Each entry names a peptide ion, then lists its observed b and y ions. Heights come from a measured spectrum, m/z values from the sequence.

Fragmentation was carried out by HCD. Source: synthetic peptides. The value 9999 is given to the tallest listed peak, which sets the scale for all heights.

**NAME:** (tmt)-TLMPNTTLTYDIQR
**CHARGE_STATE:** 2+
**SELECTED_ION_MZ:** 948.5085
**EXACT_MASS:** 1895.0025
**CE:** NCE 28
#m/z	int	assignment
175.119	1300	y1+
303.178	400	y2+
331.218	2700	b1+
416.262	5000	y3+
444.302	5000	b2+
531.289	400	y4+
575.342	9999	b3+
661.341	400	y11++
694.352	300	y5+
786.438	400	b5+
795.400	500	y6+
887.486	500	b6+
908.484	900	y7+
988.534	500	b7+
1009.531	400	y8+
1101.618	700	b8+
1110.579	400	y9+
1202.665	500	b9+
1224.622	300	y10+
1321.675	7900	y11+
1365.729	200	b10+
1452.715	1400	y12+
1480.755	1600	b11+
1565.799	900	y13+
1593.840	200	b12+
1721.898	300	b13+

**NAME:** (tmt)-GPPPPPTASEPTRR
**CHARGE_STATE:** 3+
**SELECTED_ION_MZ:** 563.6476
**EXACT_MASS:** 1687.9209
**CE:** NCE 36
#m/z	int	assignment
175.119	3532	y1+
265.164	4511	y4++
287.192	4707	b1+
373.201	588	y6++
384.244	9999	b2+
408.720	196	y7++
481.297	1177	b3+
507.770	588	y9++
529.320	2550	y4+
556.296	2550	y10++
604.823	2943	y11++
653.349	2550	y12++
658.363	588	y5+
701.875	3335	y13++
745.395	1177	y6+
757.912	2746	b13++
816.432	981	y7+
917.480	1373	y8+
1014.533	3726	y9+
1111.585	2354	y10+
1160.615	785	b10+
1208.638	981	y11+

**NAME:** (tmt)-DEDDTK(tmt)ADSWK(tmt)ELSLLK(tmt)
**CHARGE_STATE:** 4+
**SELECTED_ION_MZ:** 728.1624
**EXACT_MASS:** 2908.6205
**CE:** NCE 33
#m/z	int	assignment
345.197	800	b1+
376.276	1999	y1+
474.240	300	b2+
489.360	1700	y2+
581.803	500	b6++
589.267	2199	b3+
602.444	700	y3+
617.322	500	b7++
644.934	400	y7++
660.349	1200	b11+++
674.835	6401	b8++
689.476	1600	y4+
702.436	600	y12+++
703.363	3100	b12+++
704.294	5400	b4+
718.351	200	b9++
736.119	9999	y13+++
737.974	400	y8++
741.058	2500	b13+++
770.069	1800	b14+++
774.461	3401	y14+++
781.490	6000	y9++
802.560	1100	y5+
807.763	1600	b15+++
811.391	200	b10++
812.803	500	y15+++
839.003	400	y10++
845.458	1000	b16+++
855.818	1000	y16+++
874.522	800	y11++
931.603	700	y6+

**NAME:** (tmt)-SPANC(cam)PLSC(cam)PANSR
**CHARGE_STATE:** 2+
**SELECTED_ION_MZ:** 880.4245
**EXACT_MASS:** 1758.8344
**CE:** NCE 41
#m/z	int	assignment
175.119	3798	y1+
317.202	9999	b1+
376.194	600	y3+
485.292	1500	b3+
544.284	4199	y5+
599.335	4499	b4+
704.314	2199	y6+
759.366	4699	b5+
791.346	3000	y7+
904.431	1600	y8+
969.503	600	b7+
1001.483	8598	y9+
1056.535	800	b8+
1161.514	2099	y10+
1216.565	500	b9+
1275.557	2099	y11+
1346.594	1200	y12+
1443.647	7201	y13+

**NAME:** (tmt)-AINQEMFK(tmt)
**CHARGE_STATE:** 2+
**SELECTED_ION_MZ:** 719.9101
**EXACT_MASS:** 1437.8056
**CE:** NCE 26
#m/z	int	assignment
301.207	9101	b1+
376.276	5497	y1+
414.291	8998	b2+
523.344	4799	y2+
528.334	3798	b3+
654.385	7099	y3+
656.393	3300	b4+
783.427	4099	y4+
785.435	6498	b5+
911.486	3200	y5+
916.476	4399	b6+
1025.529	9999	y6+
1063.544	3999	b7+
1138.613	7499	y7+

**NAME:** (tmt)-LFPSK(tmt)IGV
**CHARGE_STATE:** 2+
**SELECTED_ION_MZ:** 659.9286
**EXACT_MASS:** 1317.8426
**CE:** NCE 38
#m/z	int	assignment
343.254	9999	b1+
415.271	400	y6++
488.805	300	y7++
490.323	8100	b2+
516.336	3501	b5++
572.878	2800	b6++
587.375	100	b3+
601.389	1800	b7++
645.450	900	y4+
674.407	700	b4+
732.482	1100	y5+
829.534	9799	y6+
976.603	5200	y7+

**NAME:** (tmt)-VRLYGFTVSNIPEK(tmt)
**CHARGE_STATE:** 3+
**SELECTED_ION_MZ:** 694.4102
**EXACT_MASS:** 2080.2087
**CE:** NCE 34
#m/z	int	assignment
301.689	2700	y3++
358.231	100	y4++
376.276	1899	y1+
483.292	200	b6++
505.318	1100	y2+
533.816	1000	b7++
583.350	1100	b8++
602.371	9999	y3+
626.866	2400	b9++
683.888	6201	b10++
715.455	400	y4+
740.430	1500	b11++
761.487	100	b4+
829.498	300	y5+
916.530	400	y6+
965.577	100	b6+
1066.625	200	b7+
1252.725	100	b9+
1366.768	500	b10+
1479.852	100	b11+

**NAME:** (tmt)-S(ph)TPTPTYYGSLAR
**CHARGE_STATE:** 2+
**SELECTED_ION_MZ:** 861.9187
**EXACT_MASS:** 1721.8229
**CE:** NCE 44
#m/z	int	assignment
175.119	9999	y1+
246.156	1600	y2+
359.240	800	y3+
397.169	2099	b1+
446.272	600	y4+
503.294	1899	y5+
666.357	1500	y6+
696.317	500	b4+
829.420	900	y7+
930.468	400	y8+
1027.521	1899	y9+
1128.568	300	y10+
1225.621	1100	y11+
1326.669	300	y12+

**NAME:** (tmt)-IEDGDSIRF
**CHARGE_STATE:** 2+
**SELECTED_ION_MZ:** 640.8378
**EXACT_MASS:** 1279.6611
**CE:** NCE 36
#m/z	int	assignment
166.086	1700	y1+
322.187	800	y2+
343.254	2400	b1+
435.271	1000	y3+
472.297	1899	b2+
522.303	8100	y4+
558.298	2099	b8++
587.324	5497	b3+
644.345	900	b4+
694.352	6000	y6+
759.372	9999	b5+
809.379	1300	y7+
846.404	6498	b6+
938.421	2500	y8+
959.488	1899	b7+

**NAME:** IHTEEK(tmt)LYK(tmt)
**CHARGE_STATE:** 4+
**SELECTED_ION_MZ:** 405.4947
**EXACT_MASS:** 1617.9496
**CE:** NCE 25
#m/z	int	assignment
251.150	2600	b2+
270.173	1200	y2++
305.645	500	b5++
323.185	100	b6+++
326.715	200	y3++
352.198	400	b3+
376.276	9398	y1+
481.241	600	b4+
484.274	9999	b6++
505.344	400	y4++
539.339	7597	y2+
540.816	3501	b7++
610.283	200	b5+
652.423	700	y3+

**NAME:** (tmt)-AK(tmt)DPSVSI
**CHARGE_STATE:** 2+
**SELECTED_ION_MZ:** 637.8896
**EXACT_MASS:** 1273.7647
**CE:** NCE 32
#m/z	int	assignment
219.134	1304	y2+
301.207	435	b1+
479.292	6088	b5++
502.287	1739	y5+
528.826	9999	b6++
572.342	6088	b7++
773.492	2609	b3+

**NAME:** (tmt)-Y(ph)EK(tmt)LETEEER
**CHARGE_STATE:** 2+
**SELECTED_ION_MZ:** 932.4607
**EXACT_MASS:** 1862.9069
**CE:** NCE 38
#m/z	int	assignment
175.119	9999	y1+
304.162	9501	y2+
433.204	3501	y3+
473.200	1300	b1+
562.247	1000	y4+
601.317	900	b5++
602.242	1200	b2+
631.843	1100	y8++
651.841	200	b6++
663.294	3701	y5+
696.364	600	y9++
716.362	700	b7++
780.884	1000	b8++
792.337	1400	y6+
845.405	1600	b9++
905.421	1200	y7+
959.500	1100	b3+
1072.584	800	b4+
1201.627	1200	b5+
1262.679	700	y8+
1391.722	400	y9+
1431.717	500	b7+
1560.760	700	b8+
1689.802	1000	b9+

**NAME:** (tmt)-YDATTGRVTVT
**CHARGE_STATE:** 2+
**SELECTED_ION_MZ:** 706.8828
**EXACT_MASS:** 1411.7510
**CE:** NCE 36
#m/z	int	assignment
120.066	300	y1+
219.134	1100	y2+
320.182	100	y3+
393.234	3200	b1+
497.761	5097	b7++
508.260	9999	b2+
547.296	600	b8++
579.298	1899	b3+
597.819	3401	b9++
632.373	700	y6+
647.354	2700	b10++
680.345	3601	b4+
733.420	800	y7+
781.393	1800	b5+
834.468	900	y8+
838.414	1400	b6+
905.505	5600	y9+
1020.532	1999	y10+
1194.632	700	b9+